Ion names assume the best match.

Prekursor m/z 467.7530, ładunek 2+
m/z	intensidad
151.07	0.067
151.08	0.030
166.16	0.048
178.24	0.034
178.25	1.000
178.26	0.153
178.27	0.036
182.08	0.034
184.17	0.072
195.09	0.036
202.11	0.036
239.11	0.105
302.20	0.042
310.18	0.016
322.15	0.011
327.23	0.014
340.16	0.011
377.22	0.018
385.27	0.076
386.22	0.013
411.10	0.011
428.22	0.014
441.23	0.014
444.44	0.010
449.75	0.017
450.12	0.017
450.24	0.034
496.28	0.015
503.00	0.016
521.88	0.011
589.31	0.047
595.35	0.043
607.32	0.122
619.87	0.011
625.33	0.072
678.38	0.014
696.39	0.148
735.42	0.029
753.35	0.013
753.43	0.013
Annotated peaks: 182.08 (y1 +Y), 310.18 (y2 +K), 496.28 (y4 +SV), 595.35 (y5 +V), 696.39 (y6 +T), 239.11 (b2 +TH), 340.16 (b3 +T), 625.33 (b6 +VSV), 753.43 (b7 +K), 377.22 (b7++), 678.38 (y6-H2O), 322.15 (b3-H2O), 607.32 (b6-H2O), 735.42 (b7-H2O)
Candidate peptides: {"THTVSVKY": "99%"}
Formula: C42H67N11O13
Precursor error: -0.6 ppm
Intensity explained: 26%
Backbone bonds with an ion: 5 of 7
Source protein: Filamin-A (FLNA, P21333)
Position in protein: 2209-2216
Measured neutral mass: 933.491 Da

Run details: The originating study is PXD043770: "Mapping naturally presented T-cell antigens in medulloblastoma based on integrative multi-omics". Species: Homo sapiens. Experimental condition: material: brain tumor tissue; clinical group: medulloblastoma; extract: HLA class I immunoprecipitation (W6/32). The peptides went into the measurement without being digested by a protease. Spectra were recorded on Orbitrap Fusion Lumos using CID fragmentation.